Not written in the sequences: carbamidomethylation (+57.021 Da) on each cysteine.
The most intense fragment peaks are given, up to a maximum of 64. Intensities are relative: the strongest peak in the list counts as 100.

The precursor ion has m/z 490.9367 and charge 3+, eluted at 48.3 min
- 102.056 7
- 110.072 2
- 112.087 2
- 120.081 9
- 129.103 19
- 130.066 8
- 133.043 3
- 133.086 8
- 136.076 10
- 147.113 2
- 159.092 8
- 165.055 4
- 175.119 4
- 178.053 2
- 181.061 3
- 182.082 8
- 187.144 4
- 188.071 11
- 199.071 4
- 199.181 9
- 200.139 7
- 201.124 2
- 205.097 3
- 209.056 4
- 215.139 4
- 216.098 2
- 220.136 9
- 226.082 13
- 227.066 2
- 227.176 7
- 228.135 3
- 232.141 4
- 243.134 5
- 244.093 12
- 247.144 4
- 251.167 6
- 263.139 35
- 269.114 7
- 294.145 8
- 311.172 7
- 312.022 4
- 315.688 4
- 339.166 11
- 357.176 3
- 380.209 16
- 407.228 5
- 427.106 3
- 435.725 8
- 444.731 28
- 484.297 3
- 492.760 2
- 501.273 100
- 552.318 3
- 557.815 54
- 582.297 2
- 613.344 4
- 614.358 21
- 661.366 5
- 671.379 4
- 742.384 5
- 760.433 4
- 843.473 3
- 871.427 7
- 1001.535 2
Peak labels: y(1) +R 175.119 | y(2) +G 232.141 | y(4)^2+ +LR 251.167 | y(5)^2+ +E 315.688 | y(6)^2+ +E 380.209 | y(7)^2+ +E 444.731 | y(8) +L 1001.535 | y(8)^2+ 501.273 | y(9)^2+ +L 557.815 | y(10)^2+ +L 614.358 | y(11)^2+ +N 671.379 | b(2) +EN 244.093 | b(3) +L 357.176 | y(4)-NH3 484.297 | y(5)-NH3 613.344 | y(6)-NH3 742.384 | y(7)-NH3 871.427 | y(7)-H2O^2+ 435.725 | y(8)-NH3^2+ 492.760 | b(2)-H2O 226.082 | b(2)-NH3 227.066 | b(3)-H2O 339.166 | a(1) 102.056 | a(2) 216.098 | internal LL-CO 199.181 | internal NL-CO 200.139 | internal LE-CO 215.139 | internal LL 227.176 | internal NL 228.135 | internal LE 243.134 | Imm-R-NH3 112.087
Interpretation: ENLLLEEELRGR
Estimated confidence: near certain
Modifications: none
Chemical formula: C62H107N19O22
Calculated monoisotopic mass: 1469.7838 Da
Mass error: +3.0 ppm
Share of listed intensity explained: 63%
Backbone bonds with an ion: 10 of 11
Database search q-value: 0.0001
From protein: Synemin (SYNM, O15061)
Protein positions: 35-46
Organism: Homo sapiens
Residues the ladder does not order: L9-R10

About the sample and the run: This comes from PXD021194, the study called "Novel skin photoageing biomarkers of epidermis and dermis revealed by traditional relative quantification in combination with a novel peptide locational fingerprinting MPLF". The sample under study is from Homo sapiens. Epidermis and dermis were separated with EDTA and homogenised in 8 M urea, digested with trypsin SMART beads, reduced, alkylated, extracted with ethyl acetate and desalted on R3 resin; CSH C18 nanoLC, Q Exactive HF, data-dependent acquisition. Enzymatic digestion was performed using trypsin.